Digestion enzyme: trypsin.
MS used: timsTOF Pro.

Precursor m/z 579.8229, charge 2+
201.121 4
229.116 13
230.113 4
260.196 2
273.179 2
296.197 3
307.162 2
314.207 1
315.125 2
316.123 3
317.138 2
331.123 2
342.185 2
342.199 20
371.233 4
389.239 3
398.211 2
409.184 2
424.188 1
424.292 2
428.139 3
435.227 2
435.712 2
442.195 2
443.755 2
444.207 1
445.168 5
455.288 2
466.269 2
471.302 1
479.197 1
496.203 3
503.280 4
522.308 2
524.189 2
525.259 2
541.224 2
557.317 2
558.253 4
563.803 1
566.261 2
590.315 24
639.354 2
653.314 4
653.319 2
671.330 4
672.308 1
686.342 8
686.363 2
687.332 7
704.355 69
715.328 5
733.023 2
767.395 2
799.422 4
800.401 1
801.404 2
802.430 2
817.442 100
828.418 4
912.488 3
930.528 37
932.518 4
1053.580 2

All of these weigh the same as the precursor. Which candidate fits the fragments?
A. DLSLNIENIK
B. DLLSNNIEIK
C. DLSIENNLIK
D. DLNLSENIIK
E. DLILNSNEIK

Option E, DLILNSNEIK. Count the b and y ions that match: 5 for A, 7 for B, 5 for C, 5 for D and 11 for E.

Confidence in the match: 99%
Fragment ions:
* 201.121 = a2
* 229.116 = b2
* 260.196 = y2
* 314.207 = a3
* 316.123 = int. NSN
* 331.123 = int. SNE
* 342.199 = b3
* 371.233 = y3-18
* 389.239 = y3
* 444.207 = int. SNEI
* 445.168 = int. NSNE
* 455.288 = b4
* 503.280 = y4
* 522.308 = y9(2+)
* 590.315 = y5
* 686.342 = y6-18
* 687.332 = y6-17
* 704.355 = y6
* 799.422 = y7-18
* 800.401 = y7-17
* 817.442 = y7
* 930.528 = y8